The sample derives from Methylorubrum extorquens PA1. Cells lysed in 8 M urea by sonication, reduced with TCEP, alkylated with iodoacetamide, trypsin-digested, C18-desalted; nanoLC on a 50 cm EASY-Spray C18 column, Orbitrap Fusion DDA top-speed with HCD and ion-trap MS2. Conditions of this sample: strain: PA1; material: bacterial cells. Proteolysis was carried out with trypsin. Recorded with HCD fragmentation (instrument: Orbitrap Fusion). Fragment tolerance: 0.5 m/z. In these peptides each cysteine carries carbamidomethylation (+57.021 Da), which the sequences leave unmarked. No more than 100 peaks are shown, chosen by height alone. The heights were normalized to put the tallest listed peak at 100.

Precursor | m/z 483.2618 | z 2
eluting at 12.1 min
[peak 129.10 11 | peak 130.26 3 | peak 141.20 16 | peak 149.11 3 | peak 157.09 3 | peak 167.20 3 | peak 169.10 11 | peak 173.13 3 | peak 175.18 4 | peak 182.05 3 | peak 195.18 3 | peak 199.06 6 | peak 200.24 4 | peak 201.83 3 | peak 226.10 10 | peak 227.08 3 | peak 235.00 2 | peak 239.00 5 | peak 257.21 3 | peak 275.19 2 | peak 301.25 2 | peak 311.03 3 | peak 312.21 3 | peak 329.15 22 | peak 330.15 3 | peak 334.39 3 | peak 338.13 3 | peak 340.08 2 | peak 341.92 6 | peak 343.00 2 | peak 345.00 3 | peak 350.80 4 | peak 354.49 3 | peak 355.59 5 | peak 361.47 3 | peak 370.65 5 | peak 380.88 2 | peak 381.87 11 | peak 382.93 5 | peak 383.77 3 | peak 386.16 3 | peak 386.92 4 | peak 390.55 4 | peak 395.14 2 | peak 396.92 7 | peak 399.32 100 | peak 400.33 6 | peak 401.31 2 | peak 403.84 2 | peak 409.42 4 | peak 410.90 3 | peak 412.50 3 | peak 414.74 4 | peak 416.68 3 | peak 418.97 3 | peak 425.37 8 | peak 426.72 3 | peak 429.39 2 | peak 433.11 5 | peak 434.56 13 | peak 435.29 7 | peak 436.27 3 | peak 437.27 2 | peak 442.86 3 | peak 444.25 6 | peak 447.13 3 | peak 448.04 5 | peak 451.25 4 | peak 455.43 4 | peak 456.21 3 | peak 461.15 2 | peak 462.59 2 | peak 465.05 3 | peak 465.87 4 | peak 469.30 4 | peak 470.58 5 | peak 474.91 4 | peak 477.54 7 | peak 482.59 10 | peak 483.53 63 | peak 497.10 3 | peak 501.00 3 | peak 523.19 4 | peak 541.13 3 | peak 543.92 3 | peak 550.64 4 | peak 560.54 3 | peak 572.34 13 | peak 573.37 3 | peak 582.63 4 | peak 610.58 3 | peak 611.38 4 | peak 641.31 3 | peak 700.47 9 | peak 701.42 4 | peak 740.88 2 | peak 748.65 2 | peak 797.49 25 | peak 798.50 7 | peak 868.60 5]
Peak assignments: a(2) at 141.20 | y(1)-H2O at 157.09 | b(2) at 169.10 | y(1) at 175.18 | y(3)-NH3 at 312.21 | y(3) at 329.15 | y(7)++ at 399.32 | y(4) at 444.25 | y(5) at 572.34 | y(5) isotope at 573.37 | y(6) at 700.47 | y(6) isotope at 701.42 | y(7) at 797.49 | y(7) isotope at 798.50
Peptide call: PAPQKDGPR 0.99
Modified residues: none
Molecular formula: C41H68N14O13
Error: +0.0 ppm
Explained intensity: 36%
Bond coverage: 6 of 8
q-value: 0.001
Protein match: Translation initiation factor IF-3 (infC, B7KV98)
Location: 2-10
Organism: Methylorubrum extorquens
Neutral mass: 964.509 Da